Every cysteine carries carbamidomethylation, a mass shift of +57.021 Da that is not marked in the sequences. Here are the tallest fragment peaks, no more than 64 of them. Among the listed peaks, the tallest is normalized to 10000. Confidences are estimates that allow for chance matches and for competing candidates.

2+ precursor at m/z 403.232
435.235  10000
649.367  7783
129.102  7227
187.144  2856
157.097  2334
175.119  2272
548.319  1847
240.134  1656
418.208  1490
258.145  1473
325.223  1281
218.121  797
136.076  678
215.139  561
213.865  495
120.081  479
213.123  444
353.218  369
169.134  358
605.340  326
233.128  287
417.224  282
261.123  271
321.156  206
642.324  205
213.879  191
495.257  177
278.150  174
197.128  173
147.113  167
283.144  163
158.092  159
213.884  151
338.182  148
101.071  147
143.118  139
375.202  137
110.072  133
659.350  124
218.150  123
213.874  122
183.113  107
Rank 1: GVTIPYR, 99%
Formula: C37H60N10O10
Cleavages seen: 5 of 6
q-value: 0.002
Protein's organism: Homo sapiens
Residues whose order the peaks leave open: G1-V2
Annotation:
129.102,a2
136.076,Y immonium
157.097,b2
158.092,y1-NH3
175.119,y1
187.144,internal TI-CO
197.128,internal TI-H2O
215.139,internal TI
233.128,internal PY-CO
240.134,b3-H2O
258.145,b3
261.123,internal PY
321.156,y2-NH3
338.182,y2
353.218,b4-H2O
417.224,y3-H2O
418.208,y3-NH3
435.235,y3
548.319,y4
649.367,y5

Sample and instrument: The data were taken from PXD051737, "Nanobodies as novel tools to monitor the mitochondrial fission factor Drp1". Sample species: Homo sapiens. Conditions of this sample: strain: U2OS; material: cell lysate pull-down (bound fraction); extract: nanotrap immunoprecipitation. Peptides were generated by digestion with trypsin. Instrument used: Q Exactive HF. The peak lists were processed by MaxQuant, which moves fragments of known charge to their 1+ m/z.